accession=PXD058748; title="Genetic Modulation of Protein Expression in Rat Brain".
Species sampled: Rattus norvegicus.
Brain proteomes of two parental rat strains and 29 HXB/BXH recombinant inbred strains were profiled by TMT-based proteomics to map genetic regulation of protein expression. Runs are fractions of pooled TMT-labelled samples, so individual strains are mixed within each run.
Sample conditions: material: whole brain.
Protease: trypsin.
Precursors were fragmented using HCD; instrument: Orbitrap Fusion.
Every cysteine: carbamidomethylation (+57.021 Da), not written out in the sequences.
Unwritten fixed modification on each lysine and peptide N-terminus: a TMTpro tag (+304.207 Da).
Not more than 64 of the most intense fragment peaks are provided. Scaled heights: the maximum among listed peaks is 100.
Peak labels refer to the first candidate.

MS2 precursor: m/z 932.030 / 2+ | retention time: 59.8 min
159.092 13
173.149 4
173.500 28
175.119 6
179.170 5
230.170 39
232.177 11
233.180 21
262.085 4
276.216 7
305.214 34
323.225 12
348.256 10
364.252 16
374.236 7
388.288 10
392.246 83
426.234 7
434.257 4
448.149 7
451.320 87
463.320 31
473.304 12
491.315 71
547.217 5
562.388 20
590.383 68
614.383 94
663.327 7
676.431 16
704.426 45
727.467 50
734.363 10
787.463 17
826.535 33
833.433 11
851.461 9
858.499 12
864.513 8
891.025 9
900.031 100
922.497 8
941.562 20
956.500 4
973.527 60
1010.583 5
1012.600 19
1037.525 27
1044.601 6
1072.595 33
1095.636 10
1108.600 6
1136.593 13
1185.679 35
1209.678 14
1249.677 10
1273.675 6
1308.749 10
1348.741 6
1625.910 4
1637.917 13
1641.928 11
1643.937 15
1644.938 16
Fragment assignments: y1 +K (451.320) | y2 +Y (614.383) | y3 +I (727.467) | y4 +V (826.535) | y5 +D (941.562) | y6 +A (1012.600) | y8 +NM[+15.9949] (1273.675) | b1 +S (392.246) | b2 +V (491.315) | b3 +V (590.383) | b4 +N (704.426) | b5 +M[+15.9949] (851.461) | b6 +A (922.497) | b7 +D (1037.525) | b8 +V (1136.593) | b9 +I (1249.677) | y7-CH4SO (1095.636) | y8-CH4SO (1209.678) | y9-CH4SO (1308.749) | b2-H2O (473.304) | b5-CH4SO (787.463) | b6-CH4SO (858.499) | b7-CH4SO (973.527) | b8-CH4SO (1072.595) | b9-CH4SO (1185.679) | b10-CH4SO (1348.741) | a1 (364.252) | a2 (463.320) | a3 (562.388) | a4 (676.431) | a8 (1108.600) | parent-CH4SO++ (900.031) | int NM[+15.9949] (262.085) | int NM[+15.9949]AD (448.149) | tag ion (305.214)
Match: SVVNM[+15.9949]ADVIYK (firm)
PTMs: oxidation on M5 | Molecular formula: C71[13C]14H141N15[15N]4O24S | Calculated monoisotopic mass: 1862.0469 Da | Matched intensity: 78% | Bonds covered: 10 of 10 | Measured neutral mass: 1862.045 Da